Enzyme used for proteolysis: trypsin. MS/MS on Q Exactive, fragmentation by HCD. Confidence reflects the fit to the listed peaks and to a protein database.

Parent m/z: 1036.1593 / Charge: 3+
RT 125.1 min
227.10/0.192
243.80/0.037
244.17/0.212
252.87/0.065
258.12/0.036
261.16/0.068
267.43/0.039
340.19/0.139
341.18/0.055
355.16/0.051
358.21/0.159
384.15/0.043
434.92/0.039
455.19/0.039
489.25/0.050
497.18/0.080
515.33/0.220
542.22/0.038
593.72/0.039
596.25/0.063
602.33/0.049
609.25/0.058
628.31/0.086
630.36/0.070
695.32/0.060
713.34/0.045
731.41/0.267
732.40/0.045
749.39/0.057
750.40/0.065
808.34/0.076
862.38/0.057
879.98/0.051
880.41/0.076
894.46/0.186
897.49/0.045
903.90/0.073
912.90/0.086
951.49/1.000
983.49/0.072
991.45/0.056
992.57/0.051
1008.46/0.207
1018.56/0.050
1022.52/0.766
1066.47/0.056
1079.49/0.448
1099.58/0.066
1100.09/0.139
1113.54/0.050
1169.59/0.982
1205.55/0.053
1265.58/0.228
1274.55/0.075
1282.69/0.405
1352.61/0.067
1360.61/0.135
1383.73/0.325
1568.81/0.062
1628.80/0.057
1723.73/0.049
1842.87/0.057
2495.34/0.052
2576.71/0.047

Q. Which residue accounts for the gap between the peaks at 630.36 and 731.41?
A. Difference 101.05, in line with threonine (T) (residue mass 101.05).

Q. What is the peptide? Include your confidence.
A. AQPHDC(cam)VSLAWSADGQTLFAGYTDNLIR
Chance of being right: 0.99

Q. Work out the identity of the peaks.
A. 258.12 = int AW | 515.33 = y_4 | 630.36 = y_5 | 731.41 = y_6 | 808.34 = b_7 | 862.38 = b_16^2+ | 894.46 = y_7 | 903.90 = b_17-H2O^2+ | 912.90 = b_17^2+ | 951.49 = y_8 | 1008.46 = b_9 | 1022.52 = y_9 | 1079.49 = b_10 | 1169.59 = y_10 | 1265.58 = b_11 | 1282.69 = y_11 | 1352.61 = b_12 | 1383.73 = y_12 | 1568.81 = y_14 | 1723.73 = b_16